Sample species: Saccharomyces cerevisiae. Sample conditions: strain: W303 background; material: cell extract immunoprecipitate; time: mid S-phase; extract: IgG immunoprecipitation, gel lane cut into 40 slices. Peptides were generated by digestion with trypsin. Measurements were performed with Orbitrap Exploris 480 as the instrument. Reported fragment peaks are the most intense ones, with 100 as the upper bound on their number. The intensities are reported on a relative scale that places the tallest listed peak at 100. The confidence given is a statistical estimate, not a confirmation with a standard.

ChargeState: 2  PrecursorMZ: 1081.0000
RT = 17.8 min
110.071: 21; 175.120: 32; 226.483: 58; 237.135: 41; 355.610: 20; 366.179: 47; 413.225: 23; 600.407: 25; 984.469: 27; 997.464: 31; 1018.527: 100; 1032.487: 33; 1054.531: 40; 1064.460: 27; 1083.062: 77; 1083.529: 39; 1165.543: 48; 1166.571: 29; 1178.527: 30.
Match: VHELNDYIVANSYDDTHR, probability 90%
Modified residues: none
Theoretical neutral mass: 2159.9872 Da
Mass error: -0.8 ppm
Explained intensity: 31%
Species: Saccharomyces cerevisiae
Precursor neutral mass: 2159.985 Da
Order taken from the database: V1-H2, L4-I8, A10-D15, T16-H17
Assigned peaks:
ion	m/z
imm H	110.071
y1	175.120
b2	237.135
b3	366.179
y3	413.225
b8	984.469
b9	1083.529